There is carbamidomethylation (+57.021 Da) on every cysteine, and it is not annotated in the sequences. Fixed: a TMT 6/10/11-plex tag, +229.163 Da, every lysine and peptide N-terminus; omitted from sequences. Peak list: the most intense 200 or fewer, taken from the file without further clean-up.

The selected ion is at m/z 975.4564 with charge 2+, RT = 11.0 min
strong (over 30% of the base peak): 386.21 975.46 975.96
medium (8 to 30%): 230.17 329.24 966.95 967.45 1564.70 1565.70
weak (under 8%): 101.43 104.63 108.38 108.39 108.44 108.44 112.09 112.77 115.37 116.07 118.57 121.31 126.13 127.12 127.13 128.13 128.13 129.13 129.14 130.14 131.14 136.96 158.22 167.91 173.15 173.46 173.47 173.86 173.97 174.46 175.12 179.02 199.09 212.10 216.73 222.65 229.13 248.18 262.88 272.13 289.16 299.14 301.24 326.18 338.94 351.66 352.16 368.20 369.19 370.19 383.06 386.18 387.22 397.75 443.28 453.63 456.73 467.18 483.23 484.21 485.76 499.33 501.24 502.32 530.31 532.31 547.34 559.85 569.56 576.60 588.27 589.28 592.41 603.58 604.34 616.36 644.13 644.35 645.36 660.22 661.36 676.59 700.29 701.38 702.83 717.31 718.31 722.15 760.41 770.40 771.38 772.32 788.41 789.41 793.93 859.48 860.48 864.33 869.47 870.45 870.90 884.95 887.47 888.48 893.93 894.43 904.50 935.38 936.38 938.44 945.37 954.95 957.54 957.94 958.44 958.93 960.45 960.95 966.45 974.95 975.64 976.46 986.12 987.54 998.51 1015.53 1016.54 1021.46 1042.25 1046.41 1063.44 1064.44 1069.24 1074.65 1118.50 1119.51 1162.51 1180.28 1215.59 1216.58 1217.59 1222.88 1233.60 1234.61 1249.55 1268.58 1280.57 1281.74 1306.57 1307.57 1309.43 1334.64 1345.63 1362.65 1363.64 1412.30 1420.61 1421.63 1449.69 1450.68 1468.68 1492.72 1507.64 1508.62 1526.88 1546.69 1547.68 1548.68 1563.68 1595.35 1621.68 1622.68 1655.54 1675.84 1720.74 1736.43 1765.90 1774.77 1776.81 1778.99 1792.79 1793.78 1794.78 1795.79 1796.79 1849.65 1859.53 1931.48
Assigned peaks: y(1) = 175.12, y(2) = 289.16, y(3) = 386.21, y(4) = 501.24, y(5) = 588.27, y(6) = 717.31, y(7) = 935.38, y(8) = 1063.44, y(9) = 1162.51, y(10) = 1249.55, y(11) = 1306.57, y(12) = 1420.61, y(13) = 1507.64, y(14) = 1621.68, b(1) = 329.24, b(2) = 443.28, b(3) = 530.31, b(4) = 644.35, b(5) = 701.38, b(6) = 788.41, b(7) = 887.47, b(8) = 1015.53, b(9) = 1233.60, b(10) = 1362.65, b(11) = 1449.69, b(12) = 1564.70, y(2)-NH3 = 272.13, y(3)-H2O = 368.20, y(3)-NH3 = 369.19, y(4)-H2O = 483.23, y(4)-NH3 = 484.21, y(6)-NH3 = 700.29, y(8)-NH3 = 1046.41, b(6)-H2O = 770.40, b(6)-NH3 = 771.38, b(7)-H2O = 869.47, b(7)-NH3 = 870.45, b(8)-NH3 = 998.51, b(9)-H2O = 1215.59, b(9)-NH3 = 1216.58, b(10)-NH3 = 1345.63, b(12)-H2O = 1546.69, b(12)-NH3 = 1547.68, a(1) = 301.24, a(3) = 502.32, a(4) = 616.36, a(6) = 760.41, a(7) = 859.48, a(8) = 987.54, precursor-H2O++ = 966.45, precursor-NH3++ = 966.95, precursor++ = 975.46, internal-PN = 212.10, imm(R-NH3) = 112.09, intact tag = 230.17, reporter ion = 126.13, reporter ion = 127.12, reporter ion = 127.13, reporter ion = 128.13, reporter ion = 128.13, reporter ion = 129.13, reporter ion = 129.14, reporter ion = 130.14, reporter ion = 131.14, y(3)-NH3 iso1 = 370.19, y(3) iso1 = 387.22, y(5) iso1 = 589.28, b(4) iso1 = 645.36, y(6) iso1 = 718.31, b(6) iso1 = 789.41, a(7) iso1 = 860.48, b(7) iso1 = 888.48, y(7) iso1 = 936.38, precursor-NH3++ iso1 = 967.45, precursor++ iso1 = 975.96, precursor++ iso2 = 976.46, b(8) iso1 = 1016.54, y(8) iso1 = 1064.44, b(9)-NH3 iso1 = 1217.59, b(9) iso1 = 1234.61, y(11) iso1 = 1307.57, b(11) iso1 = 1450.68, b(12)-NH3 iso1 = 1548.68, b(12) iso1 = 1565.70, y(14) iso1 = 1622.68
Peptide call: VNSNGSVQW[+31.9898]ESDPNR 90%
PTMs: dioxidation on W9
Formula: C77[13C]4H125N24[15N]O31
Theoretical neutral mass: 1948.9078 Da
Error: -4.9 ppm
Intensity explained: 85%
From protein: Glucoamylase (CTHT_0002240, G0RZA2)
Order not fixed by the main ion series: none

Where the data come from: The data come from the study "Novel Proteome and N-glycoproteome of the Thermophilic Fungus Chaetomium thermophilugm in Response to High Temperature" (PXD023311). Material from Thermochaetoides thermophila was analysed. Experimental condition: strain: CGMCC 3.17990; material: mycelium; medium: CCM medium; time: 3 days growth; temperature: 30, 50 and 55 °C mixed in one TMT set; fraction: 7. Protease: trypsin. Setup: Q Exactive Plus, HCD.